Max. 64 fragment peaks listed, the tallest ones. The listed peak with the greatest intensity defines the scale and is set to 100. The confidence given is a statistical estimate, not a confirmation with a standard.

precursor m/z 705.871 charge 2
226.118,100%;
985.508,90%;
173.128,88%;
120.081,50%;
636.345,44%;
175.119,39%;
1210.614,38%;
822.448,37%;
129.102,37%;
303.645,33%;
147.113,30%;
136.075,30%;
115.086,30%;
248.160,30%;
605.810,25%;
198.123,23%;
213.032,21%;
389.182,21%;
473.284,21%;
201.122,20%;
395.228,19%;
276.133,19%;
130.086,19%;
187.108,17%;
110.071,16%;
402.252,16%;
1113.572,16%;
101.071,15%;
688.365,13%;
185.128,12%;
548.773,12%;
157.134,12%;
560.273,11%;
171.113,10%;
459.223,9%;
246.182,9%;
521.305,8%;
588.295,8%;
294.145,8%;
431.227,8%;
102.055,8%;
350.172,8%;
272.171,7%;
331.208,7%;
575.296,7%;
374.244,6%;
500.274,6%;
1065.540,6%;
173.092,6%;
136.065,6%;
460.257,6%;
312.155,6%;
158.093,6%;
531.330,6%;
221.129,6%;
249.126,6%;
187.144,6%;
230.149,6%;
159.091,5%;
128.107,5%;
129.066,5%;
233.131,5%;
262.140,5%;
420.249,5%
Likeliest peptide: TVPQYK[+58.0055]YAAGVR (likely)
Ion assignments:
- 175.119: y1
- 331.208: y3
- 402.252: y4
- 473.284: y5
- 636.345: y6
- 822.448: y7
- 985.508: y8
- 1113.572: y9
- 1210.614: y10
- 605.810: y10^2+
- 201.122: b2
- 158.093: y1-17
- 548.773: y9-17^2+
- 560.273: b10-18^2+
- 173.128: a2
- 129.066: int AG
- 198.123: int PQ-28
- 226.118: int PQ
- 350.172: int YK[+58.0055]
- 389.182: int PQY
- 101.071: imm(Q)
- 136.075: imm(Y)

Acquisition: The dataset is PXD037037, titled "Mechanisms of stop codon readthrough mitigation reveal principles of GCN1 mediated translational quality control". Species in the dataset: Caenorhabditis elegans and Homo sapiens. The protein sample was treated with trypsin for digestion. Acquisition details: instrument Q Exactive HF, fragmentation HCD.